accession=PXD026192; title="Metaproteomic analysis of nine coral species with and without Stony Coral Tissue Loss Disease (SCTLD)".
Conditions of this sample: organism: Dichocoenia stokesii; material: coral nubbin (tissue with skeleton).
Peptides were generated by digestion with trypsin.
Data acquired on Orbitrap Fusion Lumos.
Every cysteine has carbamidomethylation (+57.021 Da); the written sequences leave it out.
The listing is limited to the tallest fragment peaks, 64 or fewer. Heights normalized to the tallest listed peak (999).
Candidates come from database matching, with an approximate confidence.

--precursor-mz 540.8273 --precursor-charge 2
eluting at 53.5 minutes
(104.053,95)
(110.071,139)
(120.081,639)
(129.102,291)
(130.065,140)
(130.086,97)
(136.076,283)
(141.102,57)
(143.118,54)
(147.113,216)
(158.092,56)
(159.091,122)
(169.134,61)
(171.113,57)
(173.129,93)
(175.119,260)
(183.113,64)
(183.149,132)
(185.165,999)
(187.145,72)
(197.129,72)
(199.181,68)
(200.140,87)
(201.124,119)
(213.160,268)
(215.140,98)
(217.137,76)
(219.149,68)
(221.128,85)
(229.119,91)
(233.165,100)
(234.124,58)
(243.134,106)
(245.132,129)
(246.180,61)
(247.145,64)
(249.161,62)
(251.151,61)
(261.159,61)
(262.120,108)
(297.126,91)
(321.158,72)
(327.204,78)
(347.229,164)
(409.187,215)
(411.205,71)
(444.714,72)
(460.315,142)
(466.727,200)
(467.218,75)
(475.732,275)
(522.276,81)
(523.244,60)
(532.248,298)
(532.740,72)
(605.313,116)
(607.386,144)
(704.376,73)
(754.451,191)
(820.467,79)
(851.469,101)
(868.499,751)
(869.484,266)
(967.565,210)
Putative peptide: IVNFFLTVK - 99%
Modified residues: none | Molecular formula: C54H85N11O12 | Calculated monoisotopic mass: 1079.6379 Da | Error: +2.0 ppm | Cleavages seen: 8 of 8 | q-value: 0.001 | Observed mass: 1079.640 Da | Stretches of unproven order: none
Peak annotations:
147.113: y1+ +K
246.180: y2+ +V
347.229: y3+ +T
460.315: y4+ +L
607.386: y5+ +F
754.451: y6+ +F
868.499: y7+ +N
967.565: y8+ +V
213.160: b2+ +IV
327.204: b3+ +N
129.102: y1-H2O+
130.086: y1-NH3+
851.469: y7-NH3+
185.165: a2+
173.129: int(TV-CO)
183.113: int(TV-H2O)
187.145: int(LT-CO)
197.129: int(LT-H2O)
201.124: int(TV)
215.140: int(LT)
233.165: int(FL-CO)
234.124: int(NF-CO)
261.159: int(FL)
262.120: int(NF)
409.187: int(NFF)
522.276: int(NFFL)
120.081: F immonium